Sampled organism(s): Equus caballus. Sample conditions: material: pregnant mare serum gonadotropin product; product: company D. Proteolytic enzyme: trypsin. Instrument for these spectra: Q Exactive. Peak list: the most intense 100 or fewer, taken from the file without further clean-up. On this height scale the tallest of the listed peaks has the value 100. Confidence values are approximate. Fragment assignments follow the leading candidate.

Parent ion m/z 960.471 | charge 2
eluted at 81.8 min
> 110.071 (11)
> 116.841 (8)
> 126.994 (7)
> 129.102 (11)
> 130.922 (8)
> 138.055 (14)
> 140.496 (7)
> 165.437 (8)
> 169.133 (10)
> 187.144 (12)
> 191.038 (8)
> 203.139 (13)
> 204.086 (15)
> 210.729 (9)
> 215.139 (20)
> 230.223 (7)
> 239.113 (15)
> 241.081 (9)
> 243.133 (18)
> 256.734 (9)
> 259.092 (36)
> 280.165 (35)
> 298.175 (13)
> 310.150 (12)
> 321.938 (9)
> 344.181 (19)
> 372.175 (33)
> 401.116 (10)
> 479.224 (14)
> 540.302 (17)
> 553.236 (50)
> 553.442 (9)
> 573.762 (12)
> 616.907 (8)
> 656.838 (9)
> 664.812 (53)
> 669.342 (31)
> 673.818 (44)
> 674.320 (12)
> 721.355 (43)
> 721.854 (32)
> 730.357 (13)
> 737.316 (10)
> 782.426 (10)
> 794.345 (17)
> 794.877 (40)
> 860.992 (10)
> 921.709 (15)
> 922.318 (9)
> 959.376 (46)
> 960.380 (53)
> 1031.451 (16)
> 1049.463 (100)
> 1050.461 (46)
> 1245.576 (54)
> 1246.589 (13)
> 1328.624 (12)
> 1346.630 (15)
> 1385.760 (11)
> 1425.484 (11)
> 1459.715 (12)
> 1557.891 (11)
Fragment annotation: 203.139 = y2 +LA, 239.113 = b2 +TH, 310.150 = b3 +A, 553.236 = b6 +AGD, 737.316 = b8 +PS, 794.345 = b9 +G, 1049.463 = b12 +PSA, 573.762 = b13(2+) +P, 1245.576 = b14 +V, 1346.630 = b15 +T, 673.818 = b15(2+), 1459.715 = b16 +I, 730.357 = b16(2+), 794.877 = b17(2+) +E, 1031.451 = b12-18, 1328.624 = b15-18, 664.812 = b15-18(2+), 721.355 = b16-18(2+), 187.144 = internal-TI-28, 215.139 = internal-TI, 241.081 = internal-EE-18, 243.133 = internal-IE, 259.092 = internal-EE, 280.165 = internal-PVT-18, 298.175 = internal-PVT, 344.181 = internal-TIE, 372.175 = internal-IEE, 540.302 = internal-PVTIE, 669.342 = internal-PVTIEE, 110.071 = immonium H, 674.320 = b15(2+)+i, 721.854 = b16-18(2+)+i, 1050.461 = b12+i, 1246.589 = b14+i
Candidates:
- THAAGDPSGPSAPVTIEELA (confident, 99%)
Elemental formula: C82H130N22O31
Calculated mass: 1918.9272 Da
Intensity explained: 72%
Bonds covered: 12 of 19
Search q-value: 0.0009
Peptide ends: one end was not made by the enzyme
Residues the ladder does not order: T1-H2, A4-D6, P7-S8, P10-A12, L19-A20